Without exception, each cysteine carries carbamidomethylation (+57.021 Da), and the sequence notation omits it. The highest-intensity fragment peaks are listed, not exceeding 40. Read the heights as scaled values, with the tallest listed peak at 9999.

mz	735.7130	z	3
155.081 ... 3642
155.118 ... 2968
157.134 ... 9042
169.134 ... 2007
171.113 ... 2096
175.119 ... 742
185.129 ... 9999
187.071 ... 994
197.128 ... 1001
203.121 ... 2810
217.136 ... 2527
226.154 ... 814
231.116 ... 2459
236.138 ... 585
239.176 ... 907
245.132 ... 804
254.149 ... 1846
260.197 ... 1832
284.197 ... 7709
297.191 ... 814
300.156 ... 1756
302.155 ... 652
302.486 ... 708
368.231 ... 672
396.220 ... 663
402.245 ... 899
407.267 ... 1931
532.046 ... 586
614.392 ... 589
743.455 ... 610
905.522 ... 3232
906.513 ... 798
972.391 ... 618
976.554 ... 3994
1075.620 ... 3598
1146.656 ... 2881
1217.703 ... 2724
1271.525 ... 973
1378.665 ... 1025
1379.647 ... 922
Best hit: AIVMIGEIGGDAEERAADFIK [0.90]
Mass error: +1.1 ppm
Explained intensity: 40%
Bonds covered: 5 of 20
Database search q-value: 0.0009
Observed mass: 2204.117 Da
Residues whose order the peaks leave open: A1-I2, M4-I8, G9-D18, I20-K21
Peaks accounted for: a2 at 157.134, b2 at 185.129, y2 at 260.197, b3 at 284.197, internal IGE at 300.156, internal MIG at 302.155, y3 at 407.267, y13 at 1378.665

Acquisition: Source organism: Microbacterium sp. LEw-1055. Experimental condition: strain: Viu22. The protein sample was treated with trypsin for digestion. These spectra were measured on Q Exactive HF.